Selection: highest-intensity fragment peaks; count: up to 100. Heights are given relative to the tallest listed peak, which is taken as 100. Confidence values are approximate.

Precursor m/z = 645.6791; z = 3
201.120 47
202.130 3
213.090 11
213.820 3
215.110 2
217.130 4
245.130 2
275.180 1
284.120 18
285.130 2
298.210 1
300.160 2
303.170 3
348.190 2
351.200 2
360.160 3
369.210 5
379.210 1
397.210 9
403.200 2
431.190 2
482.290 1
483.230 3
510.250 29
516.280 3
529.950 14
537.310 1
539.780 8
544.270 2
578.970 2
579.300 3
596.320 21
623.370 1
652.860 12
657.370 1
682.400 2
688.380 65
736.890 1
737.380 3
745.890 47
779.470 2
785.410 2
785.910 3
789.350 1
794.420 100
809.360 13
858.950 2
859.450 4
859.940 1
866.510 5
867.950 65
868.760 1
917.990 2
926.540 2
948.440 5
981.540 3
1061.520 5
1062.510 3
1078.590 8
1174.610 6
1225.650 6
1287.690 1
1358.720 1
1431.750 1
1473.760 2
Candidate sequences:
1) TVFPDAIIIRPSDMFGR: confident
Mods: none
Chemical formula: C88H139N23O24S
Theoretical neutral mass: 1934.0084 Da
Precursor mass error: +3.6 ppm
Matched intensity: 82%
Backbone bonds with an ion: 11 of 16
From protein: NADH dehydrogenase [ubiquinone] 1 alpha subcomplex subunit 9, mitochondrial (Ndufa9, Q5BK63)
Residues: 193-209
Residues whose order the peaks leave open: T1-V2, P11-D13, F15-R17
Labelled peaks: 201.120 = b2; 215.110 = y2-NH3; 245.130 = internal FP; 298.210 = internal AII; 348.190 = b3; 379.210 = y3; 397.210 = internal PDAI; 431.190 = internal FPDA; 483.230 = y8^2+; 510.250 = y4; 529.950 = y14^3+; 539.780 = y9^2+; 578.970 = y15^3+; 579.300 = y15^3+ M+1; 596.320 = y10^2+; 652.860 = y11^2+; 688.380 = y12^2+; 736.890 = y13-H2O^2+; 737.380 = y13-NH3^2+; 745.890 = y13^2+; 785.410 = y14-H2O^2+; 785.910 = y14-NH3^2+; 794.420 = y14^2+; 809.360 = y7; 858.950 = y15-H2O^2+; 859.450 = y15-NH3^2+; 867.950 = y15^2+; 948.440 = y8-NH3; 1061.520 = y9-NH3; 1174.610 = y10-NH3; 1287.690 = y11-NH3; 1358.720 = y12-NH3; 1473.760 = y13-NH3

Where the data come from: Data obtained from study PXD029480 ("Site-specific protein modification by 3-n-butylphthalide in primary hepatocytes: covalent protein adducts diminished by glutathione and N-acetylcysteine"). The material is from Rattus norvegicus. Digestion enzyme: trypsin. The mass spectrometer was Q Exactive HF-X.